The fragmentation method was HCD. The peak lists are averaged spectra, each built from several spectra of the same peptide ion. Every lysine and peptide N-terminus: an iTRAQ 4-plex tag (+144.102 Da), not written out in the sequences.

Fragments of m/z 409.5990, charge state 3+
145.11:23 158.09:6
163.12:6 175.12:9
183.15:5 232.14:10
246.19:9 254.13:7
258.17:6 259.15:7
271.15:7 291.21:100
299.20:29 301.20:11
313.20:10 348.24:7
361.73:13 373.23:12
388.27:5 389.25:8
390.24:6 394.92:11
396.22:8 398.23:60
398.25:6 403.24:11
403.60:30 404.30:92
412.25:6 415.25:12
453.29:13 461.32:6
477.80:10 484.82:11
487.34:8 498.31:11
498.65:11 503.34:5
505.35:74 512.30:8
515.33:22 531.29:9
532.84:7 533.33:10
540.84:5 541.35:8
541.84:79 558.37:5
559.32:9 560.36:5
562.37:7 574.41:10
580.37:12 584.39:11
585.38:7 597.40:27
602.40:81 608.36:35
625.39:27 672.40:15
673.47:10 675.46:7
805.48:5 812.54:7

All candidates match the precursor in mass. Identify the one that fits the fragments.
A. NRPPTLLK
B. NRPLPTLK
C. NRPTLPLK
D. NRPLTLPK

Which one? B, NRPLPTLK.

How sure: very high
Ions assigned: whole tag (145.11) | b1 (259.15) | y1 (291.21) | b4^2 (313.20) | b5^2 (361.73) | b2-NH3 (398.23) | b6-H2O^2 (403.24) | precursor-H2O^3 (403.60) | y2 (404.30) | b6^2 (412.25) | b2 (415.25) | y7^2 (484.82) | y3-H2O (487.34) | y3 (505.35) | b3 (512.30) | y4-H2O (584.39) | y4-NH3 (585.38) | a4 (597.40) | y4 (602.40) | b4-NH3 (608.36) | b4 (625.39) | b6-H2O (805.48) | y6 (812.54)